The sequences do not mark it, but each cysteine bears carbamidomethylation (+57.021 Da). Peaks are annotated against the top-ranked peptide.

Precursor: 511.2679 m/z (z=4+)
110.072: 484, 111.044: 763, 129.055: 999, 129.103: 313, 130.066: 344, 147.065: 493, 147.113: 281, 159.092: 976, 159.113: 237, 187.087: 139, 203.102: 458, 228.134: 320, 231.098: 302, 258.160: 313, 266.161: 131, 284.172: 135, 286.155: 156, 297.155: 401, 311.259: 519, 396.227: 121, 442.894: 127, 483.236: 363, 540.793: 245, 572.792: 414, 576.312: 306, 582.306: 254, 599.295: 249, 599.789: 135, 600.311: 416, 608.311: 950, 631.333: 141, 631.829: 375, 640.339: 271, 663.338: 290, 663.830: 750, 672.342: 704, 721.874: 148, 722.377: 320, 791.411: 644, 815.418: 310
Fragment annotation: 147.113 (y1) | 284.172 (y2) | 572.792 (y9 2+) | 608.311 (y10 2+) | 672.342 (y11 2+) | 721.874 (y12 2+) | 228.134 (b3) | 600.311 (b6) | 129.103 (y1-H2O) | 266.161 (y2-H2O) | 540.793 (y9-CH4SO 2+) | 576.312 (y10-CH4SO 2+) | 640.339 (y11-CH4SO 2+) | 663.338 (y11-H2O 2+) | 663.830 (y11-NH3 2+) | 297.155 (b4-H2O) | 396.227 (b5-H2O) | 582.306 (b6-H2O) | 258.160 (int. VW-CO) | 286.155 (int. VW) | 110.072 (H immonium) | 159.092 (W immonium)
What it could be:
1. AGVSVWVQAVEM(ox)DRTLHK 90%
Mods: oxidation on M12 | Formula: C89H144N26O27S | Mass error: +0.5 ppm | Intensity explained: 55% | Backbone bonds with an ion: 7 of 17 | Measured neutral mass: 2041.042 Da

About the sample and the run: Species: Homo sapiens. The protease here was trypsin. Ion dissociation was performed by HCD.